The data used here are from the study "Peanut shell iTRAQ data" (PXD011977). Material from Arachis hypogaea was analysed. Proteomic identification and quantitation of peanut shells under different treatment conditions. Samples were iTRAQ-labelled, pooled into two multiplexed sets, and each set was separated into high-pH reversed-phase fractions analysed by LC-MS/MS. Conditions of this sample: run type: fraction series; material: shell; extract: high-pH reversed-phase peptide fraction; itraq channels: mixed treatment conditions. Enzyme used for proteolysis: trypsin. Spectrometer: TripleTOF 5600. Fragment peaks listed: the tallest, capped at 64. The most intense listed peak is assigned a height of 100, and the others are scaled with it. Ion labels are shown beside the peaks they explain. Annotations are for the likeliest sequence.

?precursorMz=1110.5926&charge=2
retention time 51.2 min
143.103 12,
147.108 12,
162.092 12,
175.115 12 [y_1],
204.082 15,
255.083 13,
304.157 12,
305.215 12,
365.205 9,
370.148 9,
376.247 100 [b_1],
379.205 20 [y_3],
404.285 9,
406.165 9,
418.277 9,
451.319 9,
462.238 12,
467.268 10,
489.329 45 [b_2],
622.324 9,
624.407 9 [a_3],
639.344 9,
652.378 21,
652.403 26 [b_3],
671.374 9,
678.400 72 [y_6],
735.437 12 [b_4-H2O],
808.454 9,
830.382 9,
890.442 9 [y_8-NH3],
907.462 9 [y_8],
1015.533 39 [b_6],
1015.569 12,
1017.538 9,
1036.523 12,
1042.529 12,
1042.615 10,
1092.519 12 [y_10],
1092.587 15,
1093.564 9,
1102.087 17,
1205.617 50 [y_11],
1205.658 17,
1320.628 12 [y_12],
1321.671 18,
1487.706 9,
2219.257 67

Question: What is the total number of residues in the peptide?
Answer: It has 17 residues.

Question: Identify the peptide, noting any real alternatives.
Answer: [+304.2054]-ALYTFDIGQNDLSVGFR
Conf.: 99%

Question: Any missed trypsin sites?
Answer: Count: 0.

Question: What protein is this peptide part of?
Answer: GDSL esterase/lipase (Ahy_A10g050466, A0A445B9I7), residues 171 to 187 (shared; other genes: 1).

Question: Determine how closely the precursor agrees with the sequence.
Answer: +8.0 ppm, based on a calculated m/z of 1110.5837.